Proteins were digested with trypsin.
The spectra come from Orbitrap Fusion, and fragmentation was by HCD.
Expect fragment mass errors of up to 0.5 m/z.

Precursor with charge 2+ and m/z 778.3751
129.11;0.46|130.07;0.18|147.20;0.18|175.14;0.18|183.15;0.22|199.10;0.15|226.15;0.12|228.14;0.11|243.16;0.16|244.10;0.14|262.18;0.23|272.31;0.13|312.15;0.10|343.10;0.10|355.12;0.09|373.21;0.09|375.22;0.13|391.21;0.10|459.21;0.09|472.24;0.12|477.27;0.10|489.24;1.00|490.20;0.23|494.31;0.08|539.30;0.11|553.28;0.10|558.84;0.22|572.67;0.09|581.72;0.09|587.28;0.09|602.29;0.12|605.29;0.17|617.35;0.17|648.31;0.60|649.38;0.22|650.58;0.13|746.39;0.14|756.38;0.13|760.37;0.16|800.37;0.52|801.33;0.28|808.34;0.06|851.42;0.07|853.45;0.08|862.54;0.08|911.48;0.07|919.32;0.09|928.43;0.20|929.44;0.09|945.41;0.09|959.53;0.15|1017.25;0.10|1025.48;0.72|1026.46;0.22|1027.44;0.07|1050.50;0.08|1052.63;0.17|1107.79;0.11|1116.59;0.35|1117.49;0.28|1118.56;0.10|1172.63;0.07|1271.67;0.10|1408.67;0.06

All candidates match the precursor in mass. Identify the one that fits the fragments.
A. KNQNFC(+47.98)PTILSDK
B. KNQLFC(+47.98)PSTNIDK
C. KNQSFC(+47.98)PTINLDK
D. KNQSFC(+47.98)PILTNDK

Candidate C: KNQSFC(+47.98)PTINLDK. Compare the matched b and y ions: 4 for A, 7 for B, 12 for C and 9 for D.

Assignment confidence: high, 90%
Fragment matches:
147.20: y1
262.18: y2
375.22: y3
489.24: y4
602.29: y5
800.37: y7
243.16: b2
605.29: b5
756.38: b6
853.45: b7
129.11: y1-H2O
472.24: y4-NH3
226.15: b2-NH3
587.28: b5-H2O
1050.50: b9-NH3
343.10: a3 or y6-H2O^2
648.31: b11^2 or y11-H2O^2
490.20: y4 13C
801.33: y7 13C